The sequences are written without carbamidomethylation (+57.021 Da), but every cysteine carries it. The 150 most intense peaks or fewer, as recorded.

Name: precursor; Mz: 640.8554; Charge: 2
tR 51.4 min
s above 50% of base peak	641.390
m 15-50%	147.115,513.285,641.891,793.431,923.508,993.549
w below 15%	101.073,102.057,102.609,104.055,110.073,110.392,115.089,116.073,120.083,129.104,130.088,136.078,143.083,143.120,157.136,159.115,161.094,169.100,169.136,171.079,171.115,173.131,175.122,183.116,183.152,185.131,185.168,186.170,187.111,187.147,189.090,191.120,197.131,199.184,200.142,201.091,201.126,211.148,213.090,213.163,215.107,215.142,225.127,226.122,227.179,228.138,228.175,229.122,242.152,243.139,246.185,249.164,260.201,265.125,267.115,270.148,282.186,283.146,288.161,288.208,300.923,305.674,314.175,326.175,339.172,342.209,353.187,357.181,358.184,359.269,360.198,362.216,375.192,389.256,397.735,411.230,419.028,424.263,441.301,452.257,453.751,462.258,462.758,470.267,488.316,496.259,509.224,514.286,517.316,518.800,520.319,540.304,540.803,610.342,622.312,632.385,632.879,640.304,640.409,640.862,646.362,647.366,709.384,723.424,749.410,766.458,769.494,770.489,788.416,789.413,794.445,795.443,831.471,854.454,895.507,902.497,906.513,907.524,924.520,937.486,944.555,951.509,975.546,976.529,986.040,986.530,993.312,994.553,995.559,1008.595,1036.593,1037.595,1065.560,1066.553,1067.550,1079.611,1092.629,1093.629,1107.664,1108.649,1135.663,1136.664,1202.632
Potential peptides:
* STVSIFEQTIR [0.99]
Calculated mass: 1279.6772 Da; Explained intensity: 27%; Backbone bonds with an ion: 9 of 10; Residues the ladder does not order: S1-T2
Peak assignments: 175.12: y1, 288.21: y2, 389.26: y3, 517.32: y4, 646.36: y5, 793.43: y6, 906.51: y7, 993.55: y8, 1092.63: y9, 189.09: b2, 288.16: b3, 375.19: b4, 975.55: y8-18, 976.53: y8-17, 171.08: b2-18, 270.15: b3-18, 357.18: b4-18, 470.27: b5-18, 161.09: a2, 101.07: imm Q, 102.06: imm E, 120.08: imm F, 358.18: b4-18 13C, 647.37: y5 13C, 907.52: y7 13C, 994.55: y8 13C, 995.56: y8 13C2, 1093.63: y9 13C
Probable co-eluting peptide: RLQDPLAELVK (2+), giving 147.12: y1, 246.19: y2, 359.27: y3, 488.32: y4, 513.29: b4, 610.34: b5, 723.42: b6, 769.49: y7, 923.51: b8, 1036.59: b9, 1135.66: b10

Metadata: The sample: material: bacterial cells; medium: meat simulation medium; time: exponential growth phase. The digesting enzyme was trypsin. For these measurements the instrument was Q Exactive HF-X and fragmentation was done by HCD.